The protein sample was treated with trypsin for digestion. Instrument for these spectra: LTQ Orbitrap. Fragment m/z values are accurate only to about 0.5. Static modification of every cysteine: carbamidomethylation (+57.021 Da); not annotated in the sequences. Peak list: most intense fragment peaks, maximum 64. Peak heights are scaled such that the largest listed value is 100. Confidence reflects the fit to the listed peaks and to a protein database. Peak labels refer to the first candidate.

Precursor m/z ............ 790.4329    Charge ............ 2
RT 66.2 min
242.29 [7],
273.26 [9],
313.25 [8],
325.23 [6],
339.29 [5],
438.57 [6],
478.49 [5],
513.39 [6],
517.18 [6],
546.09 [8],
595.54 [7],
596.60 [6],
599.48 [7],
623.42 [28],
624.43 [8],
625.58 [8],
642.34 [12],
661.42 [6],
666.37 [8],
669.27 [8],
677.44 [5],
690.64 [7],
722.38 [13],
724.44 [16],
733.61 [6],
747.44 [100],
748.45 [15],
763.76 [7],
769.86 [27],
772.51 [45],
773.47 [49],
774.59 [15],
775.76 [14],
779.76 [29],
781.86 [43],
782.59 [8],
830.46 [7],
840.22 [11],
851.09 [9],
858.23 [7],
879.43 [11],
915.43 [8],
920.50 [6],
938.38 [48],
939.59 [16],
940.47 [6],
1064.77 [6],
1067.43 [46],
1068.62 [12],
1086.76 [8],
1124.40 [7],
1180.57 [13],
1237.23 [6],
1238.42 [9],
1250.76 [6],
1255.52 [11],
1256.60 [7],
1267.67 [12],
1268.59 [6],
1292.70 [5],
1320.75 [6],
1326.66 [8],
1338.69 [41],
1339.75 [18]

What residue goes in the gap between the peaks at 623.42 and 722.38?
The observed gap, 98.96, agrees with the residue mass of valine (V), 99.07.

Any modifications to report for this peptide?
Yes: a heavy SILAC label on K15.

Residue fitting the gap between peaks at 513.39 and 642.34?
With a residue mass of 129.04, glutamate (E) matches the gap of 128.95.

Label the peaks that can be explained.
| m/z | ion |
|---|---|
| 325.23 | y3+ |
| 623.42 | y6+ |
| 722.38 | y7+ |
| 938.38 | y9+ |
| 1067.43 | y10+ |
| 1180.57 | y11+ |
| 1267.67 | y12+ |
| 1338.69 | y13+ |
| 313.25 | b3+ |
| 513.39 | b5+ |
| 642.34 | b6+ |
| 858.23 | b8+ |
| 1255.52 | b12+ |
| 1326.66 | b13+ |
| 920.50 | y9-H2O+ |
| 1320.75 | y13-H2O+ |
| 840.22 | b8-H2O+ |
| 1124.40 | b11-H2O+ |
| 1238.42 | b12-NH3+ |
| 1068.62 | y10+ isotope |
| 1256.60 | b12+ isotope |
| 1268.59 | y12+ isotope |
| 1339.75 | y13+ isotope |

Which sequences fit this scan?
LQASLESEVNALATK(+6.02)
ID confidence: high

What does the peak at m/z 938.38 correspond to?
The signal at m/z 938.38 is annotated y9+: the last 9 residues (SEVNALATK), charge 1+.